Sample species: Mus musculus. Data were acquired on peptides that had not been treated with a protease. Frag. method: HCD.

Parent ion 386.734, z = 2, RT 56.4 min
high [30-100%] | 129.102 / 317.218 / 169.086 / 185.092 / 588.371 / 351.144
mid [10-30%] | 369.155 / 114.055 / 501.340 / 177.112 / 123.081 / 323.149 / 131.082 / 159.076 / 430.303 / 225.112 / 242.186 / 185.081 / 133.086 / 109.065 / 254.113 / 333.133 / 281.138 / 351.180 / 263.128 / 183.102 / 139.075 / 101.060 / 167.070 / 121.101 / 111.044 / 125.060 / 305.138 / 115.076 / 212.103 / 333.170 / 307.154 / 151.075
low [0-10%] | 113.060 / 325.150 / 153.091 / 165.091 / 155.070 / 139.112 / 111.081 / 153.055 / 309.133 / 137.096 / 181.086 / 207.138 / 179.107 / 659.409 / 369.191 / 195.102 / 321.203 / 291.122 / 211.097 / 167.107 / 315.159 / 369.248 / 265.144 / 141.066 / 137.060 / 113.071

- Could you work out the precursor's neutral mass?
  The value is 771.453 Da, the product of (m/z − 1.00728) and 2.

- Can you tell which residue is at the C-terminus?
  Leucine or isoleucine, symbol L/I.

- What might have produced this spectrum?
  #1 [Acetyl]-AASAIKGL	99%

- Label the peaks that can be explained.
  114.06,b1
185.09,b2
254.11,b3-H2O
317.22,y3
321.20,y7-H2O^2
325.15,b4-H2O
430.30,y4
501.34,y5
588.37,y6
659.41,y7

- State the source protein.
  SRA stem-loop-interacting RNA-binding protein, mitochondrial (Slirp, Q9D8T7), residues 2 to 9.